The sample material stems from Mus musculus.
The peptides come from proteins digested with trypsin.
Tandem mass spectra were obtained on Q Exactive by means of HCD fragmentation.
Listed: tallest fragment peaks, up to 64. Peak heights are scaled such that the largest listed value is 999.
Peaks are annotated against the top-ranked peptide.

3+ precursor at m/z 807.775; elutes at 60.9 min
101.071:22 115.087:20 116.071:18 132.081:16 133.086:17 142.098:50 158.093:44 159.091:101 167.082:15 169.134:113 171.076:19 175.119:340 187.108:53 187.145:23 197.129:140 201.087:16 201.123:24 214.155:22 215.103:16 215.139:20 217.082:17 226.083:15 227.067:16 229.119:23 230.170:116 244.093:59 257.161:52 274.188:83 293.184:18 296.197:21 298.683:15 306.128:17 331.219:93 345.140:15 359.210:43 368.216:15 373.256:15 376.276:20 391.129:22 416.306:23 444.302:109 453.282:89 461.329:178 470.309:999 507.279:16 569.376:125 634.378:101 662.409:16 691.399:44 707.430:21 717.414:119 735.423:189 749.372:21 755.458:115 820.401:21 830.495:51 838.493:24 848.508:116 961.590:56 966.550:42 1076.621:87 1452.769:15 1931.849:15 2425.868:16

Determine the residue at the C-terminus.
Arginine, symbol R.

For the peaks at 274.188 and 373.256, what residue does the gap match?
The gap is 99.068, which matches valine (V), residue mass 99.068.

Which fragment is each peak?
470.31 y4 | 175.12 y1 | 735.42 b4 | 197.13 int. VP | 569.38 y5 | 717.41 b4-H2O | 230.17 cleaved tag | 848.51 b5 | 755.46 y6 | 169.13 int. VP-CO | 444.30 b2 | 159.09 imm(W) | 634.38 b3 | 331.22 b1 | 453.28 y4-NH3 | 1076.62 b7 | 274.19 y2 | 244.09 int. DQ | 961.59 b6 | 187.11 int. DV-CO | 257.16 y2-NH3 | 830.50 b5-H2O | 158.09 y1-NH3 | 966.55 y8-CH4SO | 201.12 int. VT | 838.49 y7-CH4SO | 229.12 int. LD | 187.15 int. TI-CO | 416.31 a2 | 101.07 imm(Q) | 391.13 int. DQM[Oxidation] | 296.20 int. VPV | 707.43 a4 | 215.14 int. TI | 217.08 int. TD | 215.10 int. DV | 345.14 int. TDQ | 373.26 y3

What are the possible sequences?
* [TMT6plex]-TLW[Trp->Kynurenin]TILDVTDQM[Oxidation]WVPVVR (high, 90%)